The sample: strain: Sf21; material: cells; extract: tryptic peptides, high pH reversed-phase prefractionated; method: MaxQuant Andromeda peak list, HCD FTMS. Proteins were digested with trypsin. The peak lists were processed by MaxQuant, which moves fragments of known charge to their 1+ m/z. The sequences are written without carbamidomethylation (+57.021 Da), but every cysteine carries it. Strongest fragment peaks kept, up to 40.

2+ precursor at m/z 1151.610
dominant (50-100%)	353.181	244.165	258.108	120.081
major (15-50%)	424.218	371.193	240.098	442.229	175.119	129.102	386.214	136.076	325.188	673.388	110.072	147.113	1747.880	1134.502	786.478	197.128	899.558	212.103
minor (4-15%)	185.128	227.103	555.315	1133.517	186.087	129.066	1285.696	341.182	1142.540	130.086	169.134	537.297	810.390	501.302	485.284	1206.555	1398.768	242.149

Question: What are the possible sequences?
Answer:
#1 EQLAIFCQNADIIITATGVPK, 99%

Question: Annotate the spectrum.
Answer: 147.11 = y1, 244.17 = y2, 501.30 = y5, 673.39 = y7, 786.48 = y8, 899.56 = y9, 258.11 = b2, 371.19 = b3, 442.23 = b4, 555.32 = b5, 129.10 = y1-H2O, 130.09 = y1-NH3, 240.10 = b2-H2O, 353.18 = b3-H2O, 424.22 = b4-H2O, 169.13 = internal-VP-CO, 185.13 = internal-LA, 186.09 = internal-NA, 197.13 = internal-VP, 242.15 = internal-QL, 120.08 = imm(F)